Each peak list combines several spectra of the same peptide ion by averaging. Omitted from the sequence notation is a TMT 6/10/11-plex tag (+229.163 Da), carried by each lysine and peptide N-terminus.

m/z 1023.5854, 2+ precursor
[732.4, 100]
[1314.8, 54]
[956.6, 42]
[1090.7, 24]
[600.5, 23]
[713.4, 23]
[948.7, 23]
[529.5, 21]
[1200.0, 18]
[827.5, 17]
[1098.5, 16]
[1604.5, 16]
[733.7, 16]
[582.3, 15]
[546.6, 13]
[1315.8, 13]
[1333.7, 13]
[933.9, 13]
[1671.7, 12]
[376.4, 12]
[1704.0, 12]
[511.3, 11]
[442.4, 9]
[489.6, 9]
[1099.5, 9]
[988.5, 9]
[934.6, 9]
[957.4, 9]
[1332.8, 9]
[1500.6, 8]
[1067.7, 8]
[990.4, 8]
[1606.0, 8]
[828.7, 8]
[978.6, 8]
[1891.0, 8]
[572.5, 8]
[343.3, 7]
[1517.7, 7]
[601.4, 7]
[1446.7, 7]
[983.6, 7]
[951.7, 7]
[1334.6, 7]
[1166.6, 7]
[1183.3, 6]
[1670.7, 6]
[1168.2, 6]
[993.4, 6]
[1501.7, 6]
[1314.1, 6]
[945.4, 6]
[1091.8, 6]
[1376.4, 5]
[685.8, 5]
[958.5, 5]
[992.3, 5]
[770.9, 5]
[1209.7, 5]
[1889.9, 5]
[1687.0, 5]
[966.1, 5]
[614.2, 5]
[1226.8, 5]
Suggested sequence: IVSAINEAATDWGLK (confidence 0.99)
Formula: C87[13C]8H154N20[15N]2O27
Intensity explained: 69%
Marked peaks:
  376.4 y1
  489.6 y2
  546.6 y3
  732.4 y4
  948.7 y6
  1090.7 y8
  1333.7 y10
  1446.7 y11
  1517.7 y12
  1704.0 y14
  343.3 b1
  442.4 b2
  529.5 b3
  600.5 b4
  713.4 b5
  827.5 b6
  956.6 b7
  1098.5 b9
  1200.0 b10
  1314.8 b11
  1687.0 y14-NH3
  511.3 b3-H2O
  582.3 b4-H2O
  572.5 a4
  601.4 b4 13C
  828.7 b6 13C
  957.4 b7 13C
  1091.8 y8 13C
  1099.5 b9 13C
  1315.8 b11 13C
  1334.6 y10 13C

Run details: This one is from Zea mays. Peptides were fragmented with CID. Fragment m/z values are accurate only to about 0.5.